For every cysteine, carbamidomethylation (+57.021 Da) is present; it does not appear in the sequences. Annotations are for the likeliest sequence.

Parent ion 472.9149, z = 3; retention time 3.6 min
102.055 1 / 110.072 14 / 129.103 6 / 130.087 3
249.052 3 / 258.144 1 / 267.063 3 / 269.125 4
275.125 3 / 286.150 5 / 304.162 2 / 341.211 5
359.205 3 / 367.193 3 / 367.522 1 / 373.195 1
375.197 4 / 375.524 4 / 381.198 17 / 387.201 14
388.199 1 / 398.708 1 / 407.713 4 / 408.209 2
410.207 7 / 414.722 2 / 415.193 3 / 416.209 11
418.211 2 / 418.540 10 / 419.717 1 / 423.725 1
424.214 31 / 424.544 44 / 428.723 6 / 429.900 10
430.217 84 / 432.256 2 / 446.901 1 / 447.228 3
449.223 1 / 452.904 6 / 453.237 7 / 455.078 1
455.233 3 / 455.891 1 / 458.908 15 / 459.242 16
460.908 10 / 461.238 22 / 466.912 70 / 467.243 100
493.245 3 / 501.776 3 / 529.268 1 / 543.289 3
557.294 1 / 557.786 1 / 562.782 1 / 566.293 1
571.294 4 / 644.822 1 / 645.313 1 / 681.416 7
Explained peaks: {"y3 +REK": 432.256, "y5²⁺ +RE": 359.205, "y6²⁺ +E": 423.725, "y7²⁺ +R": 501.776, "y8²⁺ +E": 566.293, "y9³⁺ +R": 429.900, "b2 +ER": 286.150, "b3 +E": 415.193, "b4 +R": 571.294, "b6²⁺ +ER": 428.723, "b7²⁺ +E": 493.245, "y1-H2O": 129.103, "y1-NH3": 130.087, "y2-H2O": 258.144, "y4-H2O": 543.289, "y6-H2O²⁺": 414.722, "y8-H2O²⁺": 557.294, "y8-NH3²⁺": 557.786, "b2-NH3": 269.125, "b6-H2O²⁺": 419.717, "b8-NH3²⁺": 562.782, "a1": 102.055, "a3": 387.201, "parent-H2O³⁺": 466.912, "parent-NH3³⁺": 467.243}
Peptide: EREREREREK (99%)
Modifications: none; Error: -0.0 ppm; Intensity explained: 41%; Cleavages seen: 7 of 9; Precursor neutral mass: 1415.723 Da

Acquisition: Source species: Homo sapiens. Sample details: strain: U2OS; treatment: hydroxyurea; time: 24 h; extract: His10-SUMO-2 conjugate purification (denaturing). Peptide fragmentation: HCD.